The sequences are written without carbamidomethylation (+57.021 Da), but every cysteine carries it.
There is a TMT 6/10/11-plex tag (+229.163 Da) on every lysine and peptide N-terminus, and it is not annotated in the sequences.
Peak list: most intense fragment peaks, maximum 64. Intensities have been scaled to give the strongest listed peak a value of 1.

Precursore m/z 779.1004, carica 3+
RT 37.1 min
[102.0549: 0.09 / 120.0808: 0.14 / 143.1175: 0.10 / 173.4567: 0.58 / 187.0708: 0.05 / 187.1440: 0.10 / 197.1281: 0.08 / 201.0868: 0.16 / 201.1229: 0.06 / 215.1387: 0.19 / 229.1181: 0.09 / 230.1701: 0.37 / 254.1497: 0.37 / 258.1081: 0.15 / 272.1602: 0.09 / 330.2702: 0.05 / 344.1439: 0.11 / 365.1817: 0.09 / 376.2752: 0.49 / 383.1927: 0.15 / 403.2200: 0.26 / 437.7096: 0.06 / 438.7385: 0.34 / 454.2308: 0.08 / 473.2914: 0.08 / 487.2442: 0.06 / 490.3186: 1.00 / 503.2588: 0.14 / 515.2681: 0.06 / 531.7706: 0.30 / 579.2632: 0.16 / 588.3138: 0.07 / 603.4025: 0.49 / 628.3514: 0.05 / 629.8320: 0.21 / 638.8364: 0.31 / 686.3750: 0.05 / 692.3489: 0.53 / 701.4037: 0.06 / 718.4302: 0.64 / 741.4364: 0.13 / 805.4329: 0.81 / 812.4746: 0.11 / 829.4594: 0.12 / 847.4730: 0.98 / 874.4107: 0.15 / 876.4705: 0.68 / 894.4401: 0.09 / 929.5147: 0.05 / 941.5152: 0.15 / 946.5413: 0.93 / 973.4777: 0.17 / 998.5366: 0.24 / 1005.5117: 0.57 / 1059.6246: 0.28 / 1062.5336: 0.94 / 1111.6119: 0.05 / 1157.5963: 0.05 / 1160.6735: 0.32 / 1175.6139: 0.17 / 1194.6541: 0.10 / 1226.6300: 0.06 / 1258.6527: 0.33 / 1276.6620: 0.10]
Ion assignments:
  376.2752 y1 +K
  490.3186 y2 +N
  603.4025 y3 +I
  718.4302 y4 +D
  847.4730 y5 +E
  946.5413 y6 +V
  1059.6246 y7 +I
  1160.6735 y8 +T
  579.2632 b3 +M[Oxidation]SD
  692.3489 b4 +I
  805.4329 b5 +L
  876.4705 b6 +A
  1005.5117 b7 +E
  1062.5336 b8 +G
  1175.6139 b9 +I
  1276.6620 b10 +T
  473.2914 y2-NH3
  701.4037 y4-NH3
  829.4594 y5-H2O
  929.5147 y6-NH3
  515.2681 b3-CH4SO
  628.3514 b4-CH4SO
  741.4364 b5-CH4SO
  812.4746 b6-CH4SO
  941.5152 b7-CH4SO
  998.5366 b8-CH4SO
  1111.6119 b9-CH4SO
  1258.6527 b10-H2O
  187.0708 internal EG
  187.1440 internal IT-CO
  197.1281 internal IT-H2O
  201.0868 internal AE
  201.1229 internal DI-CO
  215.1387 internal IT
  229.1181 internal DI
  254.1497 internal GIT-H2O
  258.1081 internal AEG
  272.1602 internal GIT
  344.1439 internal VED
  102.0549 imm. E
  230.1701 cleaved tag
Candidate peptides:
* M[Oxidation]SDILAEGITIVEDINK 0.99
PTMs: oxidation on M1
Molecular formula: C96[13C]8H177N21[15N]2O34S
Error: +1.5 ppm
Share of listed intensity explained: 77%
Backbone bonds with an ion: 14 of 16
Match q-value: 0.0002
Protein match: Syntaxin-binding protein 2 (STXBP2, Q15833)
Residues: 47-63
Precursor neutral mass: 2334.279 Da
Order not shown by the fragments: M1-D3

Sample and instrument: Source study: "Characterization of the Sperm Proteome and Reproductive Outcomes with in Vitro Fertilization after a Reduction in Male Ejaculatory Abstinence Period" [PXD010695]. The specimen is from Homo sapiens. The peptides come from proteins digested with trypsin. Instrument: Orbitrap Fusion (fragmentation by HCD).